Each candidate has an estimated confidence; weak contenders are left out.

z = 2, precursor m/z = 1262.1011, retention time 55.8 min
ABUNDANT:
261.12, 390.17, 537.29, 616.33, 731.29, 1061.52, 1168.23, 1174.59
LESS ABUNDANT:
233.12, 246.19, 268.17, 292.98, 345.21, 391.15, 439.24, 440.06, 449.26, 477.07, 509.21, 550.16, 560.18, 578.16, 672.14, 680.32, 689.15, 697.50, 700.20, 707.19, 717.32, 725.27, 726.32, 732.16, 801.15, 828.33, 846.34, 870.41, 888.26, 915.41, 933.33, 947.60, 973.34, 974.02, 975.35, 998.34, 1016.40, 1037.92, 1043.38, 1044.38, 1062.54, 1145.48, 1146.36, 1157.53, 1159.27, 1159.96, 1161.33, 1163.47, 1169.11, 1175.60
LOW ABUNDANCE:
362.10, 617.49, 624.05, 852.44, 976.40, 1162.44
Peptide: TSPYEFYQFWINTDDRDVVK
Estimated confidence: 0.99
Runners-up: none found
Formula: C117H163N27O36
Monoisotopic mass: 2522.1754 Da
Error: +4.9 ppm
Bonds covered: 15 of 19
Source protein: Tyrosine--tRNA ligase 1 (tyrS1, P22326)
Observed mass: 2522.188 Da
Fragment ions: 246.19 (y2) | 268.17 (b3-H2O) | 345.21 (y3) | 449.26 (b4) | 550.16 (a5) | 560.18 (b5-H2O) | 578.16 (b5) | 616.33 (y5) | 617.49 (y5 isotope) | 707.19 (b6-H2O) | 725.27 (b6) | 726.32 (b6 isotope) | 731.29 (y6) | 732.16 (y6 isotope) | 828.33 (y7-H2O) | 846.34 (y7) | 870.41 (b7-H2O) | 888.26 (b7) | 947.60 (y8) | 998.34 (b8-H2O) | 1016.40 (b8) | 1037.92 (y16++) | 1043.38 (y9-H2O) | 1044.38 (y9-NH3) | 1061.52 (y9) | 1062.54 (y9 isotope) | 1145.48 (b9-H2O) | 1146.36 (b9-NH3) | 1157.53 (y10-NH3) | 1163.47 (b9) | 1168.23 (y18++) | 1174.59 (y10) | 1175.60 (y10 isotope)

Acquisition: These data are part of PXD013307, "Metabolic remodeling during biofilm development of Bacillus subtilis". Source species: Bacillus subtilis subsp. subtilis NCIB 3610 = ATCC 6051 = DSM 10. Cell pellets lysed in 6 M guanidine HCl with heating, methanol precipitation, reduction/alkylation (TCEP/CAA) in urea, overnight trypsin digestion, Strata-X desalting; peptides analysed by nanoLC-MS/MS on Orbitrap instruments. Conditions of this sample: strain: NCIB 3610; material: pellicle biofilm cells; time: 28 h. The proteins were cleaved with trypsin. Fragment ions were generated by HCD. Fragments were measured at unit resolution, so match them within 0.5 m/z.